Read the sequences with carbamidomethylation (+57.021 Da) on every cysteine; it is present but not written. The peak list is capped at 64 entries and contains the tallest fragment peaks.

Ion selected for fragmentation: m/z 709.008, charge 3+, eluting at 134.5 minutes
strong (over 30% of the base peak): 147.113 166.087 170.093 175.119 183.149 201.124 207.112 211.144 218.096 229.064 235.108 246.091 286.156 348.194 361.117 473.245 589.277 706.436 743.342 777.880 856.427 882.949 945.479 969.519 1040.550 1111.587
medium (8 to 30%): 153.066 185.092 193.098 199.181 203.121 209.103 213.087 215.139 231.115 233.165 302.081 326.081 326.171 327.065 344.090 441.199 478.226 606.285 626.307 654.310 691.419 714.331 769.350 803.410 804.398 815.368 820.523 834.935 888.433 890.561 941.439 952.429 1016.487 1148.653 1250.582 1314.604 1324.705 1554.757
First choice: NMDPLN[Deamidated]DNVAALLHQSTDR (70%); alternatively NMDPLNDN[Deamidated]VAALLHQSTDR (25%)
The doubt is over which residue is modified.
Species: Mus musculus
Peak annotations, taking the likeliest candidate:
175.119  y(1)
478.226  y(4)
606.285  y(5)
743.342  y(6)
856.427  y(7)
969.519  y(8)
1040.550  y(9)
1111.587  y(10)
1324.705  y(12)
1554.757  y(14)
777.880  y(14)++
882.949  y(16)++
246.091  b(2)
361.117  b(3)
229.064  b(2)-NH3
344.090  b(3)-NH3
218.096  a(2)
326.171  internal DPL
441.199  internal DPLN[Deamidated]
654.310  internal PLN[Deamidated]DNV

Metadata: This one is from Mus musculus. Sample details: material: whole brain lysate immunoprecipitate; treatment: anti-Gαo IP, GTPγS; dose: 100 µM nucleotide; extract: gel plug in-gel tryptic digest. The proteins underwent trypsin digestion. Instrument and fragmentation method: Q Exactive Plus, HCD.